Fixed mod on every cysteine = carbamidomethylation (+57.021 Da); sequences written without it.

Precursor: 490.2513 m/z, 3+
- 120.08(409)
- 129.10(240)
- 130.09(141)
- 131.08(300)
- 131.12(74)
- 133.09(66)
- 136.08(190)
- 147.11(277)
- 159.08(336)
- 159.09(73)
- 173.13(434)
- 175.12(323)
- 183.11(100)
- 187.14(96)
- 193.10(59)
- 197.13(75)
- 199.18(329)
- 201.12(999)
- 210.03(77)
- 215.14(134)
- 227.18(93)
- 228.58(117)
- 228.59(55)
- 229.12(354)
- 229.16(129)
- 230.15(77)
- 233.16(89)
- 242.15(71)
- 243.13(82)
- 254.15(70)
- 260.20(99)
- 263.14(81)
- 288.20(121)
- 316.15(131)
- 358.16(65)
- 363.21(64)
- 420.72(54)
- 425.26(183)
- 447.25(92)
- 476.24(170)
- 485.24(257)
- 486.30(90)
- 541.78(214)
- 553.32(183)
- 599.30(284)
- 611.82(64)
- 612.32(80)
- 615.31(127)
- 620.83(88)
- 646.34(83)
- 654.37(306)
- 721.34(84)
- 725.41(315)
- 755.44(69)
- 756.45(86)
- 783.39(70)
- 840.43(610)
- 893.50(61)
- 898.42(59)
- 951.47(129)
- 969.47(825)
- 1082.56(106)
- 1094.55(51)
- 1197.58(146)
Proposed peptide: ASIDIEDATQHLR
Confidence: 0.99
Error: +0.2 ppm
Matched intensity: 65%
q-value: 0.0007
Source protein: Enhancer of mRNA-decapping protein 4 (EDC4, Q6P2E9)
Protein's organism: Homo sapiens
Peptide ends: one end was not made by the enzyme
Order not shown by the fragments: A1-S2
Matched peaks:
131.08 a2
159.08 b2
173.13 internal SI-CO
175.12 y1
183.11 internal SI-H2O
201.12 internal SI
215.14 internal IE-CO
229.12 internal ID
243.13 internal IE
254.15 b3-H2O
288.20 y2
316.15 internal SID
358.16 internal DIE
363.21 y6++
420.72 y7++
425.26 y3
476.24 y8-H2O++
485.24 y8++
541.78 y9++
553.32 y4
599.30 y10++
654.37 y5
725.41 y6
840.43 y7
898.42 b9-H2O
951.47 y8-H2O
969.47 y8
1082.56 y9
1197.58 y10

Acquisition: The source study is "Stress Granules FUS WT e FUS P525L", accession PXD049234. In terms of species, the sample is from Homo sapiens. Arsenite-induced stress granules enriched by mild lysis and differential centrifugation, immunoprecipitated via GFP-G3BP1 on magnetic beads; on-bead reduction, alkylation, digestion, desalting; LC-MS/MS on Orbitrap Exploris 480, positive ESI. Sample conditions: material: stress granule immunoprecipitate; genotype: FUS wild type; treatment: anti-GFP pull-down (GFP-G3BP1); stress: sodium arsenite 0.5 mM. Digested with trypsin. Acquisition: HCD on Orbitrap Exploris 480.